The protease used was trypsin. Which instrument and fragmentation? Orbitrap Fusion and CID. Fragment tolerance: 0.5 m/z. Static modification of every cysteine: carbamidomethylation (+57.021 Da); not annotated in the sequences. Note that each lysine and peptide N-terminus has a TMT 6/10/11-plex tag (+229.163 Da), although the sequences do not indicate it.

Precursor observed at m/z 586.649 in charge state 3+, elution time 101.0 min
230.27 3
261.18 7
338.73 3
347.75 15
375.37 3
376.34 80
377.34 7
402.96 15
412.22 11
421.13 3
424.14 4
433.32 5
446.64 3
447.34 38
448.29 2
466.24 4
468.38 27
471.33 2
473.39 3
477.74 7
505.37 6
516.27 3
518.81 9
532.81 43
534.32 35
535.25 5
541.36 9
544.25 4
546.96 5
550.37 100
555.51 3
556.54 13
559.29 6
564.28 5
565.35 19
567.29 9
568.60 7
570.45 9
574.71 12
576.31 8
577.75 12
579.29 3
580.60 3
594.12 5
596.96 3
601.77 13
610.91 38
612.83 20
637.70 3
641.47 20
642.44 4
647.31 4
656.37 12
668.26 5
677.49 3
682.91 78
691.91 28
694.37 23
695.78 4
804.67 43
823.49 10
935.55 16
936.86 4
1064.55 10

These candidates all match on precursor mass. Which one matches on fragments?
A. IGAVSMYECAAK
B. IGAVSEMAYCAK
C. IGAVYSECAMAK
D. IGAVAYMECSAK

Choose D, IGAVAYMECSAK.

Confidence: near certain, 99%
Fragment assignments: 550.37: y7-H2O^2, 376.34: y1, 682.91: b11-H2O^2, 804.67: b6, 532.81: b8^2, 447.34: y2, 534.32: y3, 691.91: b11^2, 468.38: b7^2, 694.37: y4, 641.47: b5, 612.83: b9^2, 935.55: b7, 402.96: b6^2, 347.75: y4^2, 656.37: b10^2, 412.22: y5^2, 823.49: y5, 1064.55: b8, 570.45: b4, 477.74: y6^2, 377.34: y1+i, 559.29: y7^2, 535.25: y3+i, 647.31: b10-H2O^2, 642.44: b5+i, 516.27: y3-H2O, 471.33: b3, 448.29: y2+i